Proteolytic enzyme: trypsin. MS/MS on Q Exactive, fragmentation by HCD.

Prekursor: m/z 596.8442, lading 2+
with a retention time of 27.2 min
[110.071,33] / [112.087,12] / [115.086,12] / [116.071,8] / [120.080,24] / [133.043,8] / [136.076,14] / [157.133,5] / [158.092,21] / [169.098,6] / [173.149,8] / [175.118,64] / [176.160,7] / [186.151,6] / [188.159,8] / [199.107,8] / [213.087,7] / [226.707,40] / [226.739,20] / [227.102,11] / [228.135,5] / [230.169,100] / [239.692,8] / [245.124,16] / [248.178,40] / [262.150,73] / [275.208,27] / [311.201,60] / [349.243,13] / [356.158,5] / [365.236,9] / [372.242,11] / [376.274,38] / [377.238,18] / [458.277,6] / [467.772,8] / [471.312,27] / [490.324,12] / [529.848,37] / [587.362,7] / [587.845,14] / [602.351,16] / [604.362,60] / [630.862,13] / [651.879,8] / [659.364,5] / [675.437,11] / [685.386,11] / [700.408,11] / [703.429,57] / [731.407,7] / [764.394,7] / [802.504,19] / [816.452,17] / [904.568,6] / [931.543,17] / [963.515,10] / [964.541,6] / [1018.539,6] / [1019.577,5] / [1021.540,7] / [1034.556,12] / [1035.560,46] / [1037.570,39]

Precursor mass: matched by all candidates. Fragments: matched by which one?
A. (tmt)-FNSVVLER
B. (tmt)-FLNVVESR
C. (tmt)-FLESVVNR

(tmt)-FLNVVESR, option B. Counting the matched b and y ions gives 4 for A, 9 for B and 6 for C.

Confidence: 0.99
Ion assignments:
230.169 → cleaved tag
262.150 → y2+
175.118 → y1+
604.362 → b3+
703.429 → b4+
120.080 → F immonium
158.092 → y1-NH3+
802.504 → b5+
377.238 → b1+
931.543 → b6+
816.452 → y7+
245.124 → y2-NH3+
587.845 → p-H2O++
349.243 → a1+
490.324 → b2+
112.087 → R-NH3 immonium
675.437 → a4+